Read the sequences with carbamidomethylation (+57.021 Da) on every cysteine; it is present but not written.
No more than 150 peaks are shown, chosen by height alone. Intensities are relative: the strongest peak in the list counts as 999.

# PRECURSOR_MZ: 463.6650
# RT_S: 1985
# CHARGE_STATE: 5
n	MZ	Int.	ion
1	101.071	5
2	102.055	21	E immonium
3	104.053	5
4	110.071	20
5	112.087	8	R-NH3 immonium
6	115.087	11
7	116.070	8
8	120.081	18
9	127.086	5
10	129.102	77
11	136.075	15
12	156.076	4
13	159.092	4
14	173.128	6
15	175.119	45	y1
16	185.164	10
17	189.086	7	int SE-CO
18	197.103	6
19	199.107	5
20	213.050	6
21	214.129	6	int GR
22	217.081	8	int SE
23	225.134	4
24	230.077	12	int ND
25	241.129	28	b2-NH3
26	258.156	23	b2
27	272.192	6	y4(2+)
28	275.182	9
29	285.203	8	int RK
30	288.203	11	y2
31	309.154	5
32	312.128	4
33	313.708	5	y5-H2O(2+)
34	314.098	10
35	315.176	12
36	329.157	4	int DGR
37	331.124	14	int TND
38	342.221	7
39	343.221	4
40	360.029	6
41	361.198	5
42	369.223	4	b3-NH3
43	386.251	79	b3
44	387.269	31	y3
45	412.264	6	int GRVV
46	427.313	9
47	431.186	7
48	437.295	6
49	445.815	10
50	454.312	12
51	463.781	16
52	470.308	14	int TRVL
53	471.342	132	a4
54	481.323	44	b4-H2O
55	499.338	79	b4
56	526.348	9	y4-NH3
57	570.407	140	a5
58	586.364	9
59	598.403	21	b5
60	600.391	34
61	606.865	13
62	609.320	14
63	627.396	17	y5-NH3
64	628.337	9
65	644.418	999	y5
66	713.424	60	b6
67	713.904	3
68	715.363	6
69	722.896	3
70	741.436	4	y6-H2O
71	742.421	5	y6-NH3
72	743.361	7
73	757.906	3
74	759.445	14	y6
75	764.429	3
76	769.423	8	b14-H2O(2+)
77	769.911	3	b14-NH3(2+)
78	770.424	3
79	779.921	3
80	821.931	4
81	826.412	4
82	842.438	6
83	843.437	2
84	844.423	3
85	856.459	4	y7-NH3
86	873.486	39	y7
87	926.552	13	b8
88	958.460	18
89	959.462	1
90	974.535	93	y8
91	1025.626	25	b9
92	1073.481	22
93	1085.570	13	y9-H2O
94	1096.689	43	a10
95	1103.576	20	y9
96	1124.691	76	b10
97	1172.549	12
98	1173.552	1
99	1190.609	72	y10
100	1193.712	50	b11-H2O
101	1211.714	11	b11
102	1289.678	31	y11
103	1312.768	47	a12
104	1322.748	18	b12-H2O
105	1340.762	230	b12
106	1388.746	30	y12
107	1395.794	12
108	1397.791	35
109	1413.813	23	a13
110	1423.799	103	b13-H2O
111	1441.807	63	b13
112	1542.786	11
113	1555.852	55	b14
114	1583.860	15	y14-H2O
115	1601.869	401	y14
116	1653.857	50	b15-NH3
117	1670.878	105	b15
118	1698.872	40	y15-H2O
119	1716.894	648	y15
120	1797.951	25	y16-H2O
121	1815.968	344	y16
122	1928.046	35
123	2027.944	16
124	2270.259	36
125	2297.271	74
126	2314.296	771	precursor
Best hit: TRKIVDGRVVSETNDTRVLR 0.99
Modifications: none
Error: +0.4 ppm
Explained intensity: 88%
Backbone bonds with an ion: 17 of 19
Protein: Keratin, type I cytoskeletal 18 (Krt18, P05784)
Position in protein: 403-422
Residues whose order the peaks leave open: T1-R2, G7-R8

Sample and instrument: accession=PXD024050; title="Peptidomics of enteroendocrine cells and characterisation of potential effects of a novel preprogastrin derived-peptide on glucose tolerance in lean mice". Sample source (organism): Mus musculus. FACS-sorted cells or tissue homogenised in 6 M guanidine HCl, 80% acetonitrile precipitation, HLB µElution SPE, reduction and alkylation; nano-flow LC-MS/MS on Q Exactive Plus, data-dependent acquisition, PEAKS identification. A protease was not used on the sample before the peptides were measured.